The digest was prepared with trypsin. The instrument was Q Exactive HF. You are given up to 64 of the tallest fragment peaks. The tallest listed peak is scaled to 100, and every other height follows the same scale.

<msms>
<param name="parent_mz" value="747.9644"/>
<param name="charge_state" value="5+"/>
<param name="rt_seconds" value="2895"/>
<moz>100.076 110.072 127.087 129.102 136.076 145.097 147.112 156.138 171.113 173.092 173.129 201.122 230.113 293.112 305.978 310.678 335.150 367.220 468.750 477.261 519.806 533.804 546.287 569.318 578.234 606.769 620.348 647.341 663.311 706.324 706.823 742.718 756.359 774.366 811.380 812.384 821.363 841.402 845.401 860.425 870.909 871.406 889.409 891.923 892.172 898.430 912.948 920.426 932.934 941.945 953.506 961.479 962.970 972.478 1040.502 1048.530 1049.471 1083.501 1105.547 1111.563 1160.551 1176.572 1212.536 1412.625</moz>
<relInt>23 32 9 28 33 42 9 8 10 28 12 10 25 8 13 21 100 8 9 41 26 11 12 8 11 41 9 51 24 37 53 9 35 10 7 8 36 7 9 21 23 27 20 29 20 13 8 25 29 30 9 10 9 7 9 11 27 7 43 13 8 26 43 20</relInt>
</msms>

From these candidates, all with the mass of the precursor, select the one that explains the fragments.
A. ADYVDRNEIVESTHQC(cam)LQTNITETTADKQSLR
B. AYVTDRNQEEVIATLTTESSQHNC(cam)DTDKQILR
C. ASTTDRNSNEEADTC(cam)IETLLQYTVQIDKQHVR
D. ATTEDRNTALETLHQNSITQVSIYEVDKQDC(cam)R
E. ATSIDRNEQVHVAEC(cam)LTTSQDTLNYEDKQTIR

The answer is D, ATTEDRNTALETLHQNSITQVSIYEVDKQDC(cam)R. b and y ions matched: 0 for A, 0 for B, 0 for C, 21 for D and 2 for E.

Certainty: high, 99%
Marked peaks: 110.072 H immonium, 136.076 Y immonium, 145.097 a2, 173.092 b2, 173.129 int. SI-CO, 201.122 int. SI, 230.113 int. TQ, 293.112 int. YE, 335.150 y2, 578.234 y4, 606.769 y9++, 663.311 y10++, 706.324 y5, 706.823 y11++, 756.359 y12++, 811.380 y13-H2O++, 821.363 y6, 841.402 b15++, 845.401 y21+++, 870.909 y14++, 871.406 b8-H2O, 889.409 b8, 898.430 b16++, 920.426 y7, 932.934 b17-H2O++, 941.945 b17++, 972.478 b26+++, 1040.502 b19-NH3++, 1049.471 y8, 1083.501 y18-NH3++, 1160.551 y19++, 1212.536 y9, 1412.625 y11